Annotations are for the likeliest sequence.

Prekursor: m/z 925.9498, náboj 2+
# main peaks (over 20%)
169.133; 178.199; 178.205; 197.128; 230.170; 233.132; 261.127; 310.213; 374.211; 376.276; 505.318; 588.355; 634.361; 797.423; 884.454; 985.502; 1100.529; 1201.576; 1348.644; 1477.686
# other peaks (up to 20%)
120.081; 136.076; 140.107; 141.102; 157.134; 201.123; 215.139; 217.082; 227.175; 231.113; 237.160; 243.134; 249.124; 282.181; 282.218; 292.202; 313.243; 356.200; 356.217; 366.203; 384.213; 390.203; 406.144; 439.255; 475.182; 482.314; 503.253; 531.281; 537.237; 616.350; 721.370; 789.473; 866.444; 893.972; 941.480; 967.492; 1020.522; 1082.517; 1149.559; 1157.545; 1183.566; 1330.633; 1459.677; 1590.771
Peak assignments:
y_1	376.28
y_2	505.32
y_3	634.36
y_4	797.42
y_5	884.45
y_6	985.50
y_7	1100.53
y_8	1201.58
y_9	1348.64
y_10	1477.69
y_11	1590.77
b_2	261.13
b_3	374.21
b_4	503.25
y_3-H2O	616.35
y_5-H2O	866.44
y_6-H2O	967.49
y_7-H2O	1082.52
y_8-H2O	1183.57
y_9-H2O	1330.63
y_10-H2O	1459.68
b_2-CH4SO	197.13
b_3-CH4SO	310.21
b_3-H2O	356.20
b_4-CH4SO	439.26
a_2	233.13
int(LE-CO)	215.14
int(TD)	217.08
int(LL)	227.18
int(FT-H2O)	231.11
int(LE)	243.13
int(FT)	249.12
int(LLE)	356.22
int(LEF)	390.20
imm. F	120.08
imm. Y	136.08
tag ion	230.17
Hits:
1) M(ox)LLEFTDTSYEEK(tmt) - confident
PTMs: oxidation on M1 and a TMT 6/10/11-plex tag on K13
Formula: C79[13C]4H128N15[15N]O29S
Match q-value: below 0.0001
From protein: Glutathione S-transferase Mu 5 (Gstm5, P48774)
Species: Mus musculus
Precursor neutral mass: 1849.885 Da
Stretches of unproven order: M1-L2

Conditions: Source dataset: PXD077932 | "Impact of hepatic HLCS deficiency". Species sampled: Mus musculus. Sample details: run type: fraction series; material: liver; genotype: Hlcs floxed; time: 24 h fasted; tmt mix: eGFP-injected control and iCre-injected Hlcs liver knockout; fraction: 23. Protease for the digest: trypsin. Fragmentation by HCD; spectra measured on Orbitrap Fusion Lumos.